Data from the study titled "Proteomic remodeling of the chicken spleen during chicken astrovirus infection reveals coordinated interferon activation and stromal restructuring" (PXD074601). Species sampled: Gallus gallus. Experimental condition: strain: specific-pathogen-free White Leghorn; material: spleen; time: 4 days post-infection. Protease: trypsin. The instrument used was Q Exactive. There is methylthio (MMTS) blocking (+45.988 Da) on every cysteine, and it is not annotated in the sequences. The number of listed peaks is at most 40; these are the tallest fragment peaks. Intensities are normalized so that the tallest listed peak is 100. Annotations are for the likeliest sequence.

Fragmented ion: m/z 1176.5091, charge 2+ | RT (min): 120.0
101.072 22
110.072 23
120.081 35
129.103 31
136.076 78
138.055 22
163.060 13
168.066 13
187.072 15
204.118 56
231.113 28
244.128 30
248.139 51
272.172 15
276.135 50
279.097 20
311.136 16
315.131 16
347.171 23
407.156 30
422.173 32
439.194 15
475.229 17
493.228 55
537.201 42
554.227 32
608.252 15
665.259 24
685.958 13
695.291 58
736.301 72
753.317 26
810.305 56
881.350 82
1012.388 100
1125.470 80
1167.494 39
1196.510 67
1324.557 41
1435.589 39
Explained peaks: 101.072 a1+ | 120.081 immonium F | 129.103 y1-H2O+ | 136.076 immonium Y | 187.072 AD internal | 248.139 a2+ | 276.135 b2+ | 279.097 YD internal | 315.131 DQA internal | 347.171 QAF internal | 407.156 YDQ internal | 422.173 b3-NH3+ | 439.194 b3+ | 475.229 QAFQ internal | 493.228 y5+ | 537.201 b4-NH3+ | 554.227 b4+ | 608.252 y6+ | 665.259 b5-NH3+ | 695.291 y7+ | 736.301 b6-NH3+ | 753.317 b6+ | 810.305 y8+ | 881.350 y9+ | 1012.388 y10+ | 1125.470 y11+ | 1167.494 precursor-H2O++ | 1196.510 y12+ | 1324.557 y13+ | 1435.589 y14-NH3+
Ranked matches:
* QFYDQAFQQALMADSDSSN[Deamidated]GK (80%)
Observed mass: 2351.004 Da